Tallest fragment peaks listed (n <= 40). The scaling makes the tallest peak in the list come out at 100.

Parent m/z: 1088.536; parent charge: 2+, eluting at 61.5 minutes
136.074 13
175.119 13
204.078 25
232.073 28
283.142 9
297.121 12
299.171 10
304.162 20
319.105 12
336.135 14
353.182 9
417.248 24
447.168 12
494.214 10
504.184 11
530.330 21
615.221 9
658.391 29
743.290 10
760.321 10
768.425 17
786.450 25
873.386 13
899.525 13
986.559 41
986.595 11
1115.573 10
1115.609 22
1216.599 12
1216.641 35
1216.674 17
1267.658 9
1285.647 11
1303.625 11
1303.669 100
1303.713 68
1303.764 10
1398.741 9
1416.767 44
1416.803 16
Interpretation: C[+57.0215]ASQGQQLSTESLQQLLER
Match probability: 99%
Competing matches: nothing close
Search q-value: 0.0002; Precursor neutral mass: 2175.057 Da; Residues the ladder does not order: C1-A2
Peak annotations:
136.074 13 n/a
175.119 13 y1
204.078 25 a2
232.073 28 b2
283.142 9 n/a
297.121 12 n/a
299.171 10 n/a
304.162 20 y2
319.105 12 b3
336.135 14 n/a
353.182 9 n/a
417.248 24 y3
447.168 12 b4
494.214 10 n/a
504.184 11 b5
530.330 21 y4
615.221 9 b6-NH3
658.391 29 y5
743.290 10 b7-NH3
760.321 10 n/a
768.425 17 y6-H2O
786.450 25 y6
873.386 13 b8
899.525 13 y7
986.559 41 y8
986.595 11 n/a
1115.573 10 n/a
1115.609 22 y9
1216.599 12 n/a
1216.641 35 y10
1216.674 17 n/a
1267.658 9 n/a
1285.647 11 n/a
1303.625 11 n/a
1303.669 100 y11
1303.713 68 n/a
1303.764 10 n/a
1398.741 9 y12-H2O
1416.767 44 y12
1416.803 16 n/a

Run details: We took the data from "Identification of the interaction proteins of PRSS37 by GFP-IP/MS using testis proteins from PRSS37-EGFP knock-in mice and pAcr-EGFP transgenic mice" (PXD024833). This one is from Mus musculus. Sample conditions: material: testis; genotype: PRSS37-EGFP knock-in heterozygous; extract: anti-GFP immunoprecipitation. The digestion used trypsin. MS/MS acquired on TripleTOF 5600.